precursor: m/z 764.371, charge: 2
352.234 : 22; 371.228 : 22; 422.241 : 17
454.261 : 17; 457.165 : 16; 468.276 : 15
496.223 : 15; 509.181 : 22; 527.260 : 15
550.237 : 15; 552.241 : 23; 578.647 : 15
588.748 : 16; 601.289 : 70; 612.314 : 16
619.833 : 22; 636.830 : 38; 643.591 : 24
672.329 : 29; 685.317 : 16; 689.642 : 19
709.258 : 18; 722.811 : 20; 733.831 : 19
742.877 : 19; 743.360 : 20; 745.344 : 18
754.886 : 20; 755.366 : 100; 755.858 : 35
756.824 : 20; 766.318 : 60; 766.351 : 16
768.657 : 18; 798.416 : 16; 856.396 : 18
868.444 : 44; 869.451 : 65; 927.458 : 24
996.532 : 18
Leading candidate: EC[Carbamidomethyl]LEKPVAPQNDK
P(correct): 75%
Runners-up: none close
Measured neutral mass: 1526.727 Da
Fragment annotation: {"601.29": "y5", "672.33": "y6", "868.44": "y8", "996.53": "y9", "619.83": "y11 2+", "927.46": "b8", "755.37": "precursor-H2O 2+", "755.86": "precursor-NH3 2+", "371.23": "int LEK", "454.26": "int EKPV", "468.28": "int LEKP"}

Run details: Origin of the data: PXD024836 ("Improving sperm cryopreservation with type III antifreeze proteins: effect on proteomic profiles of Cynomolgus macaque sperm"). The sample: organism: Macaca fascicularis; material: sperm. Proteins were digested with trypsin. Instrument: timsTOF Pro.